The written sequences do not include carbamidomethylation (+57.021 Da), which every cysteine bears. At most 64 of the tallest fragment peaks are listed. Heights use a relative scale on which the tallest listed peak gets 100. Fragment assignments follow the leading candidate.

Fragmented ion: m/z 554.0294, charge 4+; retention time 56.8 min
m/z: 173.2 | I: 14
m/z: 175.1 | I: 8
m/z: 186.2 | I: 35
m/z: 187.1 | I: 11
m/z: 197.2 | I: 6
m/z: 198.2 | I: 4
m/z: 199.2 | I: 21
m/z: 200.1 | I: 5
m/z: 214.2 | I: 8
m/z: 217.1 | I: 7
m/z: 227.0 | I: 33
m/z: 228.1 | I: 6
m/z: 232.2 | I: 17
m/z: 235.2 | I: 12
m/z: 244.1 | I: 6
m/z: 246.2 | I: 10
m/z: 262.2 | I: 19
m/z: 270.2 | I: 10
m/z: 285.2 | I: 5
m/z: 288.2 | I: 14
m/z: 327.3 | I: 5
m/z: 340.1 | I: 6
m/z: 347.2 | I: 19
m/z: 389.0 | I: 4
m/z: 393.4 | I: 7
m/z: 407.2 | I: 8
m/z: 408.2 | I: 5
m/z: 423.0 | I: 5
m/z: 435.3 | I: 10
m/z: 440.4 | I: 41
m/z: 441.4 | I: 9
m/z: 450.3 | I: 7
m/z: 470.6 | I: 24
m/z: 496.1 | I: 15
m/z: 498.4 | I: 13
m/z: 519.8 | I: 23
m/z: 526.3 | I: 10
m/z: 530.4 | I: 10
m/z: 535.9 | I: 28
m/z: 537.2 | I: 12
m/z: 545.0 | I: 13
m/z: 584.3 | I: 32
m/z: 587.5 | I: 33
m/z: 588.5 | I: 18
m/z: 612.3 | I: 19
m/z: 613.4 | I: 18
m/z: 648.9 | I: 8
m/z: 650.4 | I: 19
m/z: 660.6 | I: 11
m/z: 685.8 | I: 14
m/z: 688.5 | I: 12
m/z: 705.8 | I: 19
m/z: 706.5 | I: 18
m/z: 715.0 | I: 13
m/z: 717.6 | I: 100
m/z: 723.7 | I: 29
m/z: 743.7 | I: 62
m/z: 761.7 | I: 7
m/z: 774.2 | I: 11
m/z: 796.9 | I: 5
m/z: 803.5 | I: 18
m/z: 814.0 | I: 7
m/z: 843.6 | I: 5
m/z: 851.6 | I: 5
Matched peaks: 440.4 b4 | 587.5 b5 | 584.3 y10^2+ | 519.8 y9^2+ | 347.2 y9^3+ | 803.5 b7 | 232.2 y2 | 688.5 b12^2+ | 441.4 b4 13C | 648.9 y11^2+ or y17^3+ | 214.2 y2-H2O | 175.1 y1 | 814.0 y14^2+ | 327.3 b3
Suggested sequence: RIGIFSENEEVTDRAYTGR, 99%
Modifications: none; Formula: C94H149N29O33; Matched intensity: 24%; Neutral mass: 2212.088 Da; Residues the ladder does not order: R1-G3, S6-E7, N8-E9, V11-T12, D13-T17

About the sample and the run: Enzyme used for proteolysis: trypsin. The fragment scans are low resolution (about ±0.5 m/z).